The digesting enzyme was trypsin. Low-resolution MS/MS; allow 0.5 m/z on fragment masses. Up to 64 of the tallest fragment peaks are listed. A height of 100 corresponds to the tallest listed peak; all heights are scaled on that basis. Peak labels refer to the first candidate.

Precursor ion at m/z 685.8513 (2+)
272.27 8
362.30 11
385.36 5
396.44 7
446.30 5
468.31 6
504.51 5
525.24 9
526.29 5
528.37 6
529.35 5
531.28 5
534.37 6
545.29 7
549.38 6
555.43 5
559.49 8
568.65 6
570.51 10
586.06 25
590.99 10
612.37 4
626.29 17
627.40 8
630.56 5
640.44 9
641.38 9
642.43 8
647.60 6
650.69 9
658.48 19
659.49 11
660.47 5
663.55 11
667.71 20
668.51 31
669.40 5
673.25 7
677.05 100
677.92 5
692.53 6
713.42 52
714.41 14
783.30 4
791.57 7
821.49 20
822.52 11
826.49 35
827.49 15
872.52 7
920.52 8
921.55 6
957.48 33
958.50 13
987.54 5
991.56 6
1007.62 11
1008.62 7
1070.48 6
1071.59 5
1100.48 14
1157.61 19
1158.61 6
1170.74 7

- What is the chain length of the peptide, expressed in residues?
  It contains 12 residues.

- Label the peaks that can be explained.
  362.30: y3, 525.24: y4, 626.29: y5, 713.42: y6, 826.49: y7, 957.48: y8, 1070.48: y9, 1157.61: y10, 545.29: b5, 658.48: b6, 570.51: y10-H2O²⁺, 396.44: b4-H2O, 528.37: b5-NH3, 640.44: b6-H2O, 991.56: b9-H2O, 677.05: precursor-H2O²⁺, 627.40: y5 iso1, 714.41: y6 iso1, 827.49: y7 iso1, 958.50: y8 iso1, 1071.59: y9 iso1, 1158.61: y10 iso1

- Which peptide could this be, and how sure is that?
  VNSLMLSTYSQK [99%]

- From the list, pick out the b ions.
  b5 and b6.

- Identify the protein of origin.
  Serine protease K12H4.7 (A0A8W8ITB1), residues 326 to 337; the same sequence is also encoded elsewhere (other genes: 3).

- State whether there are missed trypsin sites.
  Missed sites: 0.

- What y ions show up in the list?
  y3, y4, y5, y6, y7, y8, y9 and y10.